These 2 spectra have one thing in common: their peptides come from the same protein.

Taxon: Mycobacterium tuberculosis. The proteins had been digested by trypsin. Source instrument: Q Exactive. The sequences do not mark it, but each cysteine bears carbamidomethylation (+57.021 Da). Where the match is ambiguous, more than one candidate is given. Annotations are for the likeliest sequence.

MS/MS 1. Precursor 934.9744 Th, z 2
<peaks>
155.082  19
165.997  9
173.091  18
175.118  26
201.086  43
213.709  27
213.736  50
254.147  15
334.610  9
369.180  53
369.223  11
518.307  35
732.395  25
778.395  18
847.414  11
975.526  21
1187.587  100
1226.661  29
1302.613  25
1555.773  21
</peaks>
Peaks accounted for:
y1: 175.12
y4: 518.31
y6: 732.40
y7: 847.41
y8: 975.53
y10: 1187.59
y11: 1302.61
y14: 1555.77
y14²⁺: 778.40
b2: 201.09
a2: 173.09
internal-PG: 155.08
internal-PGV: 254.15
Hits: {"AELPGVDPDKDVDIMVR": "99%"}

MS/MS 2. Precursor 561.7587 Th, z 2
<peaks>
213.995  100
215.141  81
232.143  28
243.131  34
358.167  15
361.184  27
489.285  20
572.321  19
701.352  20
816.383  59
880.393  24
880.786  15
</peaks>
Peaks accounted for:
y2: 232.14
y3: 361.18
y4: 489.29
y7: 880.39
b2: 243.13
b3: 358.17
y5-CH4SO: 572.32
a2: 215.14
Hits: {"LEDEM[+15.9949]KEGR": "99%"}

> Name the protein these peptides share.
Alpha-crystallin (hspX, P9WMK1).

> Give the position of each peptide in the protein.
LEDEMKEGR (42-50), AELPGVDPDKDVDIMVR (55-71).

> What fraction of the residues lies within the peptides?
The coverage comes to 26 of 144 residues, or 18%.